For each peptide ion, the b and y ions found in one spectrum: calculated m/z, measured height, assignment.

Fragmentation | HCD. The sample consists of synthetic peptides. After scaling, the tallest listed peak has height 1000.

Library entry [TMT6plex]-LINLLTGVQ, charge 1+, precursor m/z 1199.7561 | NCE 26
343.254	60 b1
404.214	20 y4
456.338	140 b2
517.298	10 y5
570.381	150 b3
683.465	390 b4
744.425	20 y7
796.549	670 b5
857.509	20 y8
897.597	500 b6
954.619	340 b7
1053.687	1000 b8

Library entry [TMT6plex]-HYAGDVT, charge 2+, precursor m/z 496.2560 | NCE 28
120.066	60 y1
219.134	50 y2
329.679	30 b4^2+
367.229	50 b1
387.193	1000 b5^2+
436.727	110 b6^2+
530.292	30 b2
601.330	40 b3
658.351	20 b4
773.378	360 b5
872.446	50 b6

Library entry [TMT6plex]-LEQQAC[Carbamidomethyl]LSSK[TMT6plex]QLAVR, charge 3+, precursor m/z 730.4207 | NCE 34
175.119	510 y1
274.187	50 y2
343.254	320 b1
345.224	70 y3
458.309	90 y4
472.297	400 b2
515.832	20 y7^2+
559.348	50 y8^2+
586.367	60 y5
600.355	260 b3
695.906	40 y10^2+
728.414	280 b4
731.424	1000 y11^2+
795.453	50 y12^2+
799.451	180 b5
802.448	50 b10^2+
859.483	90 y13^2+
866.477	100 b11^2+
923.019	60 b12^2+
924.004	100 y14^2+
958.537	60 b13^2+
959.482	140 b6
1008.072	110 b14^2+
1030.657	50 y7
1072.566	40 b7
1117.689	150 y8
1230.773	70 y9
1246.630	30 b9
1390.804	60 y10
1461.841	90 y11
1589.900	30 y12

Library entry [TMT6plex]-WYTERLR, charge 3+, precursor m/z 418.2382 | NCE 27
175.119	760 y1
222.656	920 y3^2+
287.177	100 y4^2+
288.203	290 y2
337.701	40 y5^2+
416.250	500 b1
419.233	400 y6^2+
444.304	60 y3
483.256	1000 b5^2+
539.798	340 b6^2+
573.347	30 y4
579.313	740 b2
680.361	170 b3
809.403	160 b4

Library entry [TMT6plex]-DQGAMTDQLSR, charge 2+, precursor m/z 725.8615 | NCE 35
175.119	290 y1
262.151	50 y2
345.197	490 b1
375.235	50 y3
473.256	160 b2
503.294	1000 y4
530.277	90 b3
601.314	290 b4
618.321	50 y5
719.368	80 y6
732.355	280 b5
833.402	120 b6
850.409	80 y7
921.446	50 y8
948.429	740 b7
978.467	160 y9
1076.488	220 b8
1106.526	280 y10
1189.572	60 b9
1276.604	80 b10

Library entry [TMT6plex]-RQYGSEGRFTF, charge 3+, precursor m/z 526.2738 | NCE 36
166.086	1000 y1
193.639	234 b1^2+
257.669	234 b2^2+
267.134	319 y2
339.200	64 b3^2+
367.711	106 b4^2+
386.271	298 b1
411.227	149 b5^2+
475.748	489 b6^2+
504.259	298 b7^2+
627.325	915 y5
756.367	532 y6
843.400	660 y7
900.421	1000 y8
1007.511	149 b7
1063.484	362 y9
1191.543	128 y10

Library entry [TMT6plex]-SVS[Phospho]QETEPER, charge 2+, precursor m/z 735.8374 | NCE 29
175.119	480 y1
304.162	20 y2
317.202	200 b1
401.214	1000 y3
416.271	180 b2
530.257	150 y4
583.269	30 b3
631.305	310 y5
760.347	70 y6
840.370	100 b5
888.406	250 y7
941.418	30 b6
1055.404	40 y8
1070.460	180 b7
1296.556	50 b9

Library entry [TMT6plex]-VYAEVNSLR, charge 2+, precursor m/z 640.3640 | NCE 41
175.119	880 y1
288.203	130 y2
329.239	550 b1
375.235	110 y3
489.278	70 y4
492.302	370 b2
563.339	450 b3
588.346	290 y5
692.382	1000 b4
717.389	60 y6
788.426	120 y7
791.450	280 b5
905.493	160 b6
951.489	270 y8
992.525	60 b7

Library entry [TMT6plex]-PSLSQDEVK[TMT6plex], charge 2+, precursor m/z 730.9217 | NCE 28
376.276	890 y1
414.255	420 b2
475.344	510 y2
527.339	530 b3
604.387	1000 y3
614.371	280 b4
719.414	320 y4
742.430	150 b5
847.472	210 y5
857.457	940 b6
934.504	490 y6
986.499	350 b7
1047.588	120 y7
1085.568	200 b8
1134.620	90 y8

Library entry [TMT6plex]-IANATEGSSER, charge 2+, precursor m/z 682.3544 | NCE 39
175.119	1000 y1
304.162	80 y2
343.254	840 b1
391.194	70 y3
414.291	400 b2
478.226	40 y4
528.334	340 b3
535.247	620 y5
599.371	320 b4
664.290	80 y6
700.419	260 b5
765.337	110 y7
829.462	240 b6
836.374	140 y8
886.483	130 b7
950.417	210 y9
973.515	110 b8
1021.454	600 y10
1060.547	60 b9
1189.590	170 b10

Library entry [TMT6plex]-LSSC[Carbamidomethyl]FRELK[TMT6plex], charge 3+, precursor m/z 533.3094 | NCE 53
343.254	960 b1
376.276	1000 y1
430.286	910 b2
489.360	320 y2
490.763	60 b6^2+
517.318	650 b3
618.402	230 y3
677.349	330 b4
824.417	110 b5

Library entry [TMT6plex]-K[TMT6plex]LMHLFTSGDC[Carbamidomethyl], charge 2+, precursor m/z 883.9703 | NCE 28
179.048	90 y1
294.075	20 y2
351.097	20 y3
438.129	30 y4
539.177	70 y5
541.351	390 b5^2+
587.428	70 b1
614.886	480 b6^2+
665.409	350 b7^2+
686.245	90 y6
700.512	30 b2
708.926	150 b8^2+
737.436	270 b9^2+
794.950	1000 b10^2+
799.329	40 y7
831.553	100 b3
936.388	50 y8
968.612	100 b4
1067.428	20 y9
1081.696	90 b5
1180.513	20 y10
1228.764	50 b6